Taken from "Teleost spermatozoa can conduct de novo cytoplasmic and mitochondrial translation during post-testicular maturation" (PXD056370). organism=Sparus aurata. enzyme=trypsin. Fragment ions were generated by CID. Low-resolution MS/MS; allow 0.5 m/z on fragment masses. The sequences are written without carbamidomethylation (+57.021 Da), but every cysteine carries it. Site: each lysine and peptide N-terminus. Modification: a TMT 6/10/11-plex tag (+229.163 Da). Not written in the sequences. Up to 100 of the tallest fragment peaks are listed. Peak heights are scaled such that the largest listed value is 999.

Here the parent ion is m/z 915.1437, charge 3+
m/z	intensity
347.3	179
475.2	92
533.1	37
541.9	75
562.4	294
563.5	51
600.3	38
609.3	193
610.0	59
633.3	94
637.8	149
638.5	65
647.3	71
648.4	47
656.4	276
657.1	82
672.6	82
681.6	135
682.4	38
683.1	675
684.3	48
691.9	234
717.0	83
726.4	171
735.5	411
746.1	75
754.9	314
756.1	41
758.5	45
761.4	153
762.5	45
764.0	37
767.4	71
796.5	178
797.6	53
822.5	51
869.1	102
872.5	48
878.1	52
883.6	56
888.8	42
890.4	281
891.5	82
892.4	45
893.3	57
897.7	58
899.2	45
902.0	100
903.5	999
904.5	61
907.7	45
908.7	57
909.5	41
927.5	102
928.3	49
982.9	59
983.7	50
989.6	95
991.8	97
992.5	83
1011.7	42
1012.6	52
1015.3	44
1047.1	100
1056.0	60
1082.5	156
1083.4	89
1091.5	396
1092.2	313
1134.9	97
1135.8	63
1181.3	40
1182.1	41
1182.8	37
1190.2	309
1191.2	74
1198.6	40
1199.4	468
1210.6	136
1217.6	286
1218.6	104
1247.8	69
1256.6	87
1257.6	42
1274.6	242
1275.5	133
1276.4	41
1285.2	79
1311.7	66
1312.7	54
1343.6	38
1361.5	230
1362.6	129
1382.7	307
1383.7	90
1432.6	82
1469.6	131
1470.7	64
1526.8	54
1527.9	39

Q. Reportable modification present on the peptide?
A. None to report.

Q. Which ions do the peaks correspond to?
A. y(3) at 347.3, y(4) at 475.2, y(5) at 562.4, y(6) at 633.3, y(7) at 761.4, y(8) at 890.4, y(9) at 989.6, y(11) at 1217.6, y(11)++ at 609.3, y(12) at 1274.6, y(12)++ at 637.8, y(13) at 1361.5, y(13)++ at 681.6, y(14) at 1432.6, y(14)++ at 717.0, y(15)++ at 767.4, b(5) at 796.5, b(6) at 883.6, b(7) at 1011.7, b(9) at 1210.6, b(10) at 1311.7, b(11) at 1382.7, b(12)++ at 735.5, b(13) at 1526.8, b(13)++ at 764.0, b(15)++ at 878.1, b(16)++ at 927.5, b(17)++ at 992.5, b(19)++ at 1091.5, b(21)++ at 1199.4, b(23)++ at 1285.2, y(8)-H2O at 872.5, b(12)-H2O++ at 726.4, b(13)-H2O++ at 754.9, b(15)-H2O++ at 869.1, b(18)-H2O++ at 1047.1, b(21)-H2O++ at 1190.2, b(8) or b(19)-H2O++ at 1082.5, b(22)++ or y(12)-H2O at 1256.6, y(5) isotope at 563.5, y(7) isotope at 762.5, b(5) isotope at 797.6, y(8) isotope at 891.5, y(11) isotope at 1218.6, y(12) isotope at 1275.5, b(10) isotope at 1312.7, y(13) isotope at 1362.6, b(11) isotope at 1383.7, b(13) isotope at 1527.9

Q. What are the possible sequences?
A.
* LLNLLSQAQTASGPMVEQASQDGR | near certain, 99%

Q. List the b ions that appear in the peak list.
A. b5, b6, b7, b9, b10, b11, b12, b13, b15, b16, b17, b19, b21 and b23.